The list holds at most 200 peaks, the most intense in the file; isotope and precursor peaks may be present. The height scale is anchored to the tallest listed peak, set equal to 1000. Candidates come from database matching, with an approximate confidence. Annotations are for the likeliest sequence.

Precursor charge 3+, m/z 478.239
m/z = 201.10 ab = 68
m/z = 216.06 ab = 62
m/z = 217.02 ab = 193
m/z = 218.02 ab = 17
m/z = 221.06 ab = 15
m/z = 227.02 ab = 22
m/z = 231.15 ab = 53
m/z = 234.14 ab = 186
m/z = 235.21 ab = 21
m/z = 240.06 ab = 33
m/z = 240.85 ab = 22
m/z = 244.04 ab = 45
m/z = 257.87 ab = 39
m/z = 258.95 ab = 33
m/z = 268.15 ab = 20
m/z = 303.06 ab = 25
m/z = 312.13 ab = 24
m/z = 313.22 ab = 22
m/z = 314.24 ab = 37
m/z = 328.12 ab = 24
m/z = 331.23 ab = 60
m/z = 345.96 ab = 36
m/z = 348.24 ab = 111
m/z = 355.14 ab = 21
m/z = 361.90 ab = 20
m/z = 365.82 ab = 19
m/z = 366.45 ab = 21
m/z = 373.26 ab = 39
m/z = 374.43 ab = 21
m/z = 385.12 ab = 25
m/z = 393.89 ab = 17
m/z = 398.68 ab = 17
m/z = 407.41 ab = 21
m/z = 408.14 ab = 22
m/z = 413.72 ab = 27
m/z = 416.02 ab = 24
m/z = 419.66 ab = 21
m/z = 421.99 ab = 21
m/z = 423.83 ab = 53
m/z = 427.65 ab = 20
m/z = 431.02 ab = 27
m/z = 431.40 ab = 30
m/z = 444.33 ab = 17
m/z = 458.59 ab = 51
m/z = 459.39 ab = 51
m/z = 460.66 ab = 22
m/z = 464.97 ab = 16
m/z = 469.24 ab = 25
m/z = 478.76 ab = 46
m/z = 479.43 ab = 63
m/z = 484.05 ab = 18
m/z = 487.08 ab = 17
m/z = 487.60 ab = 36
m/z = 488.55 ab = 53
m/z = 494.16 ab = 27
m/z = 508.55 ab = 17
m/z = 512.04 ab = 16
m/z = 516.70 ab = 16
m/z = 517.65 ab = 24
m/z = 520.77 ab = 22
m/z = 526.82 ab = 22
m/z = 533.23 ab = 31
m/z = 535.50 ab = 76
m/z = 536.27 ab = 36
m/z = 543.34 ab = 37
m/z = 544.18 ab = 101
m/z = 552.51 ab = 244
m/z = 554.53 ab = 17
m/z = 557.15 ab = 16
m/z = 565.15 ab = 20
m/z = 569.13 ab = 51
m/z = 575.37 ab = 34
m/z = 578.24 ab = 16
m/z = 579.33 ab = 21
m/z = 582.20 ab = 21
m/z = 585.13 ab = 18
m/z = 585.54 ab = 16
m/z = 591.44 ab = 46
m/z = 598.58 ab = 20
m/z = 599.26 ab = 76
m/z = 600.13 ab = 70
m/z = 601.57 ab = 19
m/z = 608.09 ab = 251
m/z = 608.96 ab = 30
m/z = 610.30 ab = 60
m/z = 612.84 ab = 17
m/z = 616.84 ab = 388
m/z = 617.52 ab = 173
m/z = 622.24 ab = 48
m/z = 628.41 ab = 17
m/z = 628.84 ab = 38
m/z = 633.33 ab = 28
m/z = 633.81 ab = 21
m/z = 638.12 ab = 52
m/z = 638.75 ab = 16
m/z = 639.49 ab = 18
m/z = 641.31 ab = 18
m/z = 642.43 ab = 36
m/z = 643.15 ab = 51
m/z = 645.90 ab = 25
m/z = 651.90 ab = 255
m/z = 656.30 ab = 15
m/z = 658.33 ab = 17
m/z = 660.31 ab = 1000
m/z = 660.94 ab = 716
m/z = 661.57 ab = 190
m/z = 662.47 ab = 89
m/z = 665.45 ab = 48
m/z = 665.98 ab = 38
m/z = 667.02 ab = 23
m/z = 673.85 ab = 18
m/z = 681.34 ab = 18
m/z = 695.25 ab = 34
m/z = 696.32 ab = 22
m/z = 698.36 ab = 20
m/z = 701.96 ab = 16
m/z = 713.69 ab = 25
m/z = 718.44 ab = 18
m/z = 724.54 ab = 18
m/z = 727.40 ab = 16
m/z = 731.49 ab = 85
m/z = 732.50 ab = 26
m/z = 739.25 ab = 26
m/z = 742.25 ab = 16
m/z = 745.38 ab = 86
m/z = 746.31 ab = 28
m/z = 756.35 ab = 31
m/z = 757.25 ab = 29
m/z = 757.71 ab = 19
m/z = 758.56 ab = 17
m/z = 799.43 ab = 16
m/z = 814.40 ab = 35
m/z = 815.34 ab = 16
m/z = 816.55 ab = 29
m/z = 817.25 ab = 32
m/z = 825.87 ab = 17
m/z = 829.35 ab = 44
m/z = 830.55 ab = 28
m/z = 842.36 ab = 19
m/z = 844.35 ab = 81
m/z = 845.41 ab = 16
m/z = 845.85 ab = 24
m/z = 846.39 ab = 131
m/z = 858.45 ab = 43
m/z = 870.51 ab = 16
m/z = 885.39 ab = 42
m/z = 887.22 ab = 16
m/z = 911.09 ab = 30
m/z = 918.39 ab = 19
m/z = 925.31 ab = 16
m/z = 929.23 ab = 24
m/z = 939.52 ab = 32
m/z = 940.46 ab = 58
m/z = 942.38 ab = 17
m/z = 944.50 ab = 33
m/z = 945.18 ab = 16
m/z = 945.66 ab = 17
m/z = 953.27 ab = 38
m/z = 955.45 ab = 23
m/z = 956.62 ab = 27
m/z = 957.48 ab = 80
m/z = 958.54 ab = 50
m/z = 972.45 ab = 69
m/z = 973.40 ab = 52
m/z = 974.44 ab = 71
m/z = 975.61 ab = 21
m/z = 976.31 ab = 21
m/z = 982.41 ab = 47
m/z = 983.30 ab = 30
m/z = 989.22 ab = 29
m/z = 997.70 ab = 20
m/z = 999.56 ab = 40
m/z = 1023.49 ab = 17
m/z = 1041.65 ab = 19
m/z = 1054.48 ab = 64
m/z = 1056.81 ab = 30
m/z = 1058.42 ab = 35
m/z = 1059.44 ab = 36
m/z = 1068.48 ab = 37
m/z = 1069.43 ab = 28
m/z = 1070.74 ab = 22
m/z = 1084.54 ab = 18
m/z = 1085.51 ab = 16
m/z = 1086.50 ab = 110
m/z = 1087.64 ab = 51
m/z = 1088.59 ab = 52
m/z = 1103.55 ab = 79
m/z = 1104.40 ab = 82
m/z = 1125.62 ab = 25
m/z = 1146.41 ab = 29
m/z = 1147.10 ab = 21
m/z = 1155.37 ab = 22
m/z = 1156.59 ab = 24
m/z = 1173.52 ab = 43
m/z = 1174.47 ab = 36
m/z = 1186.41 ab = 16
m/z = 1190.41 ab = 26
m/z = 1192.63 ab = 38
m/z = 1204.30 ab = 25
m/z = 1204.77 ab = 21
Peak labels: 201.10 (b2), 217.02 (y2-NH3), 234.14 (y2), 348.24 (y3), 552.51 (y9²⁺), 575.37 (y5), 616.84 (y10²⁺), 660.31 (y11²⁺), 731.49 (y6), 732.50 (y6 13C), 846.39 (y7), 858.45 (b7), 957.48 (b8), 958.54 (b8 13C), 974.44 (y8), 975.61 (y8 13C), 1086.50 (y9-NH3), 1087.64 (y9-NH3 13C), 1103.55 (y9)
Sequence: LSEEQDRVQNSK
Confidence in the match: almost certain, 99%
Modifications: none; Formula: C57H97N19O24; Share of listed intensity explained: 30%; Observed mass: 1431.695 Da; Residues the ladder does not order: S11-K12

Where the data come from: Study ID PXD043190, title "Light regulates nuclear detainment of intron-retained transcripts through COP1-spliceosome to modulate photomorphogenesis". The sample was obtained from Arabidopsis thaliana. Recorded for this sample: genotype: DCS6 overexpression (YFP tag); treatment: immunoprecipitation bait DCS6 (YFP tag). The protease here was trypsin. The fragmentation method was HCD, and the measurements were made on Orbitrap Fusion. MS2 resolution: low (0.5 m/z tolerance).